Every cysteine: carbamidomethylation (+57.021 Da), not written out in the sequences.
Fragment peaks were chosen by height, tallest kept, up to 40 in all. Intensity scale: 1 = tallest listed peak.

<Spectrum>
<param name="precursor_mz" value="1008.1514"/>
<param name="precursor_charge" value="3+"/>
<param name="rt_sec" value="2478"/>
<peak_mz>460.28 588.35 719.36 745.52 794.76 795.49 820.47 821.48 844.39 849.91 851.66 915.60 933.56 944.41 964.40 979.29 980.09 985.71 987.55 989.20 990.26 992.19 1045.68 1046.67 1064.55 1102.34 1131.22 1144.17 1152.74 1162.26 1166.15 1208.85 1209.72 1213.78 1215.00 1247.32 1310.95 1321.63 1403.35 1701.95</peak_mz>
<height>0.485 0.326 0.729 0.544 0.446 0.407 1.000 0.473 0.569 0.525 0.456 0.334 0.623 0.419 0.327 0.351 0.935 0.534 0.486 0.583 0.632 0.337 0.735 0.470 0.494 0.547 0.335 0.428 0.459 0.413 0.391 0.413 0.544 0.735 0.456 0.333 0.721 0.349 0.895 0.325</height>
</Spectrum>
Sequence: VTDAADTGLSDASADVVIGEAMLTMQGNAAK - fairly confident
PTMs: none; Formula: C124H208N34O49S2; Calculated mass: 3021.4271 Da; Error: +1.7 ppm; Intensity explained: 59%; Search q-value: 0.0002; Observed mass: 3021.432 Da
Interpreted peaks: {"460.28": "y5", "588.35": "y6", "719.36": "y7", "745.52": "b16++", "794.76": "b17++", "820.47": "y8", "821.48": "y8 isotope", "844.39": "b9", "851.66": "b18++", "933.56": "y9", "944.41": "b20++", "980.09": "b21++", "989.20": "y20++", "1045.68": "b22++", "1064.55": "y10", "1102.34": "b23++", "1152.74": "b24++", "1310.95": "b27++", "1321.63": "y13", "1403.35": "b29++", "1701.95": "b18"}

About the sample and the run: Sample from Mycobacterium tuberculosis variant bovis BCG. Recorded for this sample: strain: BCG; material: membrane vesicles; extract: SDS-PAGE in-gel tryptic digest. Cleaved with trypsin. Data acquired on LTQ Orbitrap Velos Pro. Low-resolution MS/MS; allow 0.5 m/z on fragment masses.